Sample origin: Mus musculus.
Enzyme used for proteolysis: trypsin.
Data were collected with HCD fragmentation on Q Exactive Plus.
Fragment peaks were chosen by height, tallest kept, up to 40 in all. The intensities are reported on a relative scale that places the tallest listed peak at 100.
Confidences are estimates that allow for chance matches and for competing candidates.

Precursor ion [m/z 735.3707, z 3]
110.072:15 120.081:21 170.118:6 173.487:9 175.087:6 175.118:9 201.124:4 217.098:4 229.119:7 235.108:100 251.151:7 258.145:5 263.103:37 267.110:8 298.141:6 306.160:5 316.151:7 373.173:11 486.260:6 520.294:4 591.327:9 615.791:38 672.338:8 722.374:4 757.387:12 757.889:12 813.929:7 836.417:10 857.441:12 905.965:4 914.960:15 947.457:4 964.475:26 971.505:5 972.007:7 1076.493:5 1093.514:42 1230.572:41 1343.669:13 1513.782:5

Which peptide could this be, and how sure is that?
DFIDSLGLLHEQNMAK(hib)MR [fairly high, 90%]

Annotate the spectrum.
110.072 imm. H; 120.081 imm. F; 175.118 y1; 201.124 int(SL); 229.119 int(ID); 235.108 a2; 251.151 int(LH); 258.145 int(SLG); 263.103 b2; 267.110 int(HE); 298.141 int(IDS-H2O); 306.160 y2; 316.151 int(IDS); 373.173 int(DSLG); 520.294 y3; 591.327 y4; 615.791 y9++; 672.338 y10++; 722.374 y5; 757.387 y12++; 757.889 y12++ M+1; 813.929 y13++; 836.417 y6; 857.441 y14++; 905.965 y15-H2O++; 914.960 y15++; 947.457 y7-NH3; 964.475 y7; 971.505 y16++; 972.007 y16++ M+1; 1076.493 y8-NH3; 1093.514 y8; 1230.572 y9; 1343.669 y10; 1513.782 y12

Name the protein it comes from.
Eukaryotic translation initiation factor 3 subunit M (Eif3m, Q99JX4), residues 261 to 278.

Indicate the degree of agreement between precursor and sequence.
Expected m/z 735.3661; deviation +6.2 ppm.

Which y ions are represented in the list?
y1, y2, y3, y4, y5, y6, y7, y8, y9, y10, y12, y13, y14, y15 and y16.